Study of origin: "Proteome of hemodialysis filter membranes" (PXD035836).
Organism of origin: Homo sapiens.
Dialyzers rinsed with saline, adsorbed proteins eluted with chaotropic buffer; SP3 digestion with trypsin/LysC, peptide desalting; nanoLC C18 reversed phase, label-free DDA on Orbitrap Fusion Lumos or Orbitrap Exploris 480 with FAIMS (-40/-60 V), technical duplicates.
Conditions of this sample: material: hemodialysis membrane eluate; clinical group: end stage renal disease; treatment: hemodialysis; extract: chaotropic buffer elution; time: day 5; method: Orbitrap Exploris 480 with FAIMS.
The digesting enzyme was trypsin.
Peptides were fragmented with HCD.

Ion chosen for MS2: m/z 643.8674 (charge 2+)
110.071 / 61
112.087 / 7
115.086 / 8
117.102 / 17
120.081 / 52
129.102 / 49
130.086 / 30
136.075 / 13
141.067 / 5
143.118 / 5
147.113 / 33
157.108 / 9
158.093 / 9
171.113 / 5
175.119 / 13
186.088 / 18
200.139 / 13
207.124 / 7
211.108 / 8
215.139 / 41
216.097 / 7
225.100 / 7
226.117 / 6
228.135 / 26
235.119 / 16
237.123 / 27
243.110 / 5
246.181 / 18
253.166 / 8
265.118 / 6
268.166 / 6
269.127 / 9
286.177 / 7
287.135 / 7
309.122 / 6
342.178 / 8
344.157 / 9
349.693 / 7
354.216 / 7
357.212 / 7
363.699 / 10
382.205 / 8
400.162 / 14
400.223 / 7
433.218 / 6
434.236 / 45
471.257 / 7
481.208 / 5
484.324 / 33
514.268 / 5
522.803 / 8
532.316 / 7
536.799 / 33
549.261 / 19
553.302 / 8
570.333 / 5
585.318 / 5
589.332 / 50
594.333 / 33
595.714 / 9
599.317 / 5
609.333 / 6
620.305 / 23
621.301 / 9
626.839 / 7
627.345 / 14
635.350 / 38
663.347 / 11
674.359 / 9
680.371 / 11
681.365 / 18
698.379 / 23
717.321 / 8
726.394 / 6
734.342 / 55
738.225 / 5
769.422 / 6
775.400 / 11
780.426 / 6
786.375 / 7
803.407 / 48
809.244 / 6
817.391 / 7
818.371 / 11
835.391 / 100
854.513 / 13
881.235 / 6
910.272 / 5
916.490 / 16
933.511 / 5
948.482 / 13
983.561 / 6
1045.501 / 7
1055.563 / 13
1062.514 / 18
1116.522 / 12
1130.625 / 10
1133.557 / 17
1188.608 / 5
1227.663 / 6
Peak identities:
y2 215.139
y4 484.324
y7 854.513
y8 983.561
y9 1130.625
b3 433.218
b5 674.359
b6 803.407
b7 916.490
b8^2 536.799
b9^2 585.318
y3-NH3 354.216
b6-NH3 786.375
b8-NH3 1055.563
prec-NH3^2 635.350
imm R-NH3 112.087
imm F 120.081
Top hit: RFEQLELRPV [high]
Theoretical neutral mass: 1285.7143 Da
Explained intensity: 23%
Measured neutral mass: 1285.720 Da
Termini: one end was not made by the enzyme